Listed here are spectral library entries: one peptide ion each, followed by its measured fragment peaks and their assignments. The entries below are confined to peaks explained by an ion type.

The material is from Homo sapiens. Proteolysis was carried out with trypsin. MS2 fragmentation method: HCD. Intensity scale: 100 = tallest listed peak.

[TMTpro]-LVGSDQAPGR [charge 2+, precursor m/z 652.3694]
mz 528.29 relInt 100 ion y5,
mz 312.17 relInt 43 ion y3-NH3,
mz 418.30 relInt 31 ion b1,
mz 776.45 relInt 31 ion b5,
mz 329.19 relInt 27 ion y3,
mz 886.44 relInt 26 ion y9,
mz 175.12 relInt 20 ion y1,
mz 787.37 relInt 18 ion y8,
mz 517.37 relInt 16 ion b2,
mz 904.51 relInt 15 ion b6,
mz 400.23 relInt 14 ion y4,
mz 511.26 relInt 14 ion y5-NH3,
mz 975.54 relInt 13 ion b7,
mz 390.30 relInt 13 ion a1,
mz 305.22 relInt 11 ion whole tag,
mz 112.09 relInt 7 ion immonium R-NH3,
mz 661.42 relInt 6 ion b4,
mz 574.39 relInt 6 ion b3,
mz 158.09 relInt 5 ion y1-NH3,
mz 155.08 relInt 5 ion int(PG),
mz 383.20 relInt 5 ion y4-NH3
How sure: confident, 99%

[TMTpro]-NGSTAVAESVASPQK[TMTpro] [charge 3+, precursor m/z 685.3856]
mz 735.40 relInt 100 ion b5,
mz 676.43 relInt 70 ion y3,
mz 834.46 relInt 63 ion b6,
mz 451.32 relInt 54 ion y1,
mz 338.72 relInt 33 ion y3++,
mz 664.36 relInt 29 ion b4,
mz 763.46 relInt 28 ion y4,
mz 1103.56 relInt 28 ion b9-H2O,
mz 579.38 relInt 22 ion y2,
mz 646.35 relInt 19 ion b4-H2O,
mz 905.50 relInt 18 ion b7,
mz 305.22 relInt 17 ion whole tag,
mz 1034.54 relInt 14 ion b8,
mz 201.09 relInt 11 ion int(AE)
How sure: confident, 99%

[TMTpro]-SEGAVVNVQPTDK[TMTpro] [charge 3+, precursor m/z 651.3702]
mz 748.42 relInt 100 ion b5,
mz 649.35 relInt 86 ion b4,
mz 764.45 relInt 69 ion y4,
mz 451.32 relInt 33 ion y1,
mz 214.12 relInt 30 ion int(VN),
mz 847.48 relInt 25 ion b6,
mz 961.53 relInt 23 ion b7,
mz 667.40 relInt 21 ion y3,
mz 566.35 relInt 21 ion y2,
mz 186.12 relInt 17 ion int(VN-CO),
mz 578.31 relInt 15 ion b3,
mz 621.36 relInt 11 ion a4,
mz 875.49 relInt 11 ion y5-NH3,
mz 720.42 relInt 10 ion a5,
mz 382.73 relInt 10 ion y4++,
mz 305.22 relInt 9 ion whole tag,
mz 437.75 relInt 6 ion y5-H2O++,
mz 1060.60 relInt 5 ion b8,
mz 171.11 relInt 5 ion int(AV),
mz 392.25 relInt 5 ion b1,
mz 521.29 relInt 5 ion b2,
mz 228.13 relInt 5 ion int(VQ),
mz 746.44 relInt 4 ion y4-H2O
How sure: confident, 99%

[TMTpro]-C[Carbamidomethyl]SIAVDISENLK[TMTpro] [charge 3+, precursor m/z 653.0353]
mz 950.49 relInt 100 ion b6,
mz 736.40 relInt 96 ion b4,
mz 451.32 relInt 95 ion y1,
mz 665.36 relInt 68 ion b3,
mz 552.28 relInt 41 ion b2,
mz 678.45 relInt 28 ion y3,
mz 835.47 relInt 27 ion b5,
mz 564.40 relInt 25 ion y2,
mz 201.12 relInt 19 ion int(SI),
mz 894.52 relInt 18 ion y5,
mz 286.14 relInt 16 ion int(AVD),
mz 305.21 relInt 15 ion whole tag,
mz 465.25 relInt 15 ion b1,
mz 807.48 relInt 12 ion y4,
mz 637.37 relInt 11 ion a3,
mz 534.27 relInt 11 ion b2-H2O,
mz 877.49 relInt 10 ion y5-NH3,
mz 217.08 relInt 10 ion int(SE),
mz 661.42 relInt 9 ion y3-NH3,
mz 215.10 relInt 8 ion int(VD),
mz 143.12 relInt 8 ion int(AV-CO),
mz 171.11 relInt 8 ion int(AV),
mz 790.46 relInt 7 ion y4-NH3,
mz 189.09 relInt 7 ion int(SE-CO),
mz 331.12 relInt 7 ion int(SEN)
How sure: confident, 99%

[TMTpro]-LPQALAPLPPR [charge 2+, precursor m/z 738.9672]
mz 1059.63 relInt 100 ion y10,
mz 418.30 relInt 66 ion b1,
mz 272.17 relInt 39 ion y2,
mz 390.31 relInt 34 ion a1,
mz 352.20 relInt 31 ion y3-NH3,
mz 305.22 relInt 28 ion whole tag,
mz 175.12 relInt 18 ion y1,
mz 369.22 relInt 15 ion y3,
mz 255.14 relInt 14 ion y2-NH3,
mz 898.57 relInt 12 ion b6,
mz 579.36 relInt 12 ion y5,
mz 714.45 relInt 10 ion b4,
mz 297.16 relInt 10 ion int(PQA),
mz 650.40 relInt 9 ion y6,
mz 834.52 relInt 8 ion y8,
mz 827.53 relInt 8 ion b5,
mz 410.24 relInt 7 ion int(PQAL),
mz 226.12 relInt 7 ion int(PQ),
mz 481.28 relInt 7 ion int(PQALA),
mz 945.56 relInt 7 ion y9-NH3,
mz 763.48 relInt 5 ion y7
How sure: confident, 99%

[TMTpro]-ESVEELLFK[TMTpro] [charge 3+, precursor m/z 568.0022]
mz 878.44 relInt 100 ion b5,
mz 598.39 relInt 82 ion y2,
mz 451.32 relInt 62 ion y1,
mz 749.40 relInt 50 ion b4,
mz 620.36 relInt 39 ion b3,
mz 120.08 relInt 32 ion immonium F,
mz 521.29 relInt 20 ion b2,
mz 991.52 relInt 20 ion b6,
mz 711.47 relInt 19 ion y3,
mz 434.26 relInt 11 ion b1,
mz 850.45 relInt 11 ion a5,
mz 259.09 relInt 11 ion int(EE),
mz 241.08 relInt 8 ion int(EE-H2O),
mz 592.36 relInt 7 ion a3,
mz 305.21 relInt 7 ion whole tag,
mz 503.28 relInt 6 ion b2-H2O,
mz 602.35 relInt 5 ion b3-H2O,
mz 721.40 relInt 4 ion a4,
mz 963.53 relInt 3 ion a6,
mz 299.70 relInt 3 ion y2++
How sure: confident, 99%